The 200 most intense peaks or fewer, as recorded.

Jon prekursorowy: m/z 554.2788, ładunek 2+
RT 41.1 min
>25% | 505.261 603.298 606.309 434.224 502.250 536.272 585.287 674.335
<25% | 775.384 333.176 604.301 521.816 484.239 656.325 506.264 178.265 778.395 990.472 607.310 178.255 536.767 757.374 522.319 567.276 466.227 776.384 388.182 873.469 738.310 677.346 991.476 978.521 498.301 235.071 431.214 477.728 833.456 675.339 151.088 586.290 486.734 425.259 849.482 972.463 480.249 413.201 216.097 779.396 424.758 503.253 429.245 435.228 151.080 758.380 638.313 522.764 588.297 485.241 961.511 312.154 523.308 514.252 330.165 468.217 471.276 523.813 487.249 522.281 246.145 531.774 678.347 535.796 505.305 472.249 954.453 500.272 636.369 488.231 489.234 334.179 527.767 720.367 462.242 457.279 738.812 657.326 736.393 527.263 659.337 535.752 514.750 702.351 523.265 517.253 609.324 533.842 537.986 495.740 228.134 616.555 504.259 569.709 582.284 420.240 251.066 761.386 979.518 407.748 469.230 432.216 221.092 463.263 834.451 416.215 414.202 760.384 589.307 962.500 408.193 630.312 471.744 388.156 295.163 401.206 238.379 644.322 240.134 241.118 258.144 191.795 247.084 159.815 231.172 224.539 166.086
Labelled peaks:
216.097  SQ internal
228.134  y(2)-H2O
246.145  y(2)
312.154  b(3)-H2O
330.165  b(3)
333.176  y(3)
334.179  y(3) 13C
388.182  ATSQ internal
413.201  b(4)-H2O
414.202  b(4)-H2O 13C
416.215  y(4)-H2O
431.214  b(4)
432.216  b(4) 13C
434.224  y(4)
435.228  y(4) 13C
484.239  b(5)-H2O
485.241  b(5)-H2O 13C
487.249  y(5)-H2O
488.231  y(5)-NH3
502.250  b(5)
503.253  b(5) 13C
504.259  b(5) 13C2
505.261  y(5)
506.264  y(5) 13C
585.287  b(6)-H2O
586.290  b(6)-H2O 13C
588.297  y(6)-H2O
603.298  b(6)
604.301  b(6) 13C
606.309  y(6)
607.310  y(6) 13C
656.325  b(7)-H2O
657.326  b(7)-H2O 13C
659.337  y(7)-H2O
674.335  b(7)
675.339  b(7) 13C
677.346  y(7)
678.347  y(7) 13C
757.374  b(8)-H2O
758.380  b(8)-H2O 13C
760.384  y(8)-H2O
775.384  b(8)
776.384  b(8) 13C
778.395  y(8)
779.396  y(8) 13C
972.463  b(10)-H2O
990.472  b(10)
991.476  b(10) 13C
Sequence: ETVTATATSQV
ID confidence: confident
Modified residues: none | Chemical formula: C45H78N12O20 | Calculated monoisotopic mass: 1106.5455 Da | Error: -2.2 ppm | Explained intensity: 66% | Backbone bonds with an ion: 8 of 10 | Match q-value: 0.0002 | Source protein: Serine/threonine-protein kinase WNK1 (WNK1, Q9H4A3) | Order taken from the database: E1-V3

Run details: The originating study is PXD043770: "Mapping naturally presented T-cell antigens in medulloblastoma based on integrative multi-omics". Organism of origin: Homo sapiens. Recorded for this sample: material: brain tumor tissue; clinical group: medulloblastoma; extract: HLA class I immunoprecipitation (W6/32). There was no protease digestion in this experiment. Spectra were recorded on Orbitrap Fusion Lumos using CID fragmentation.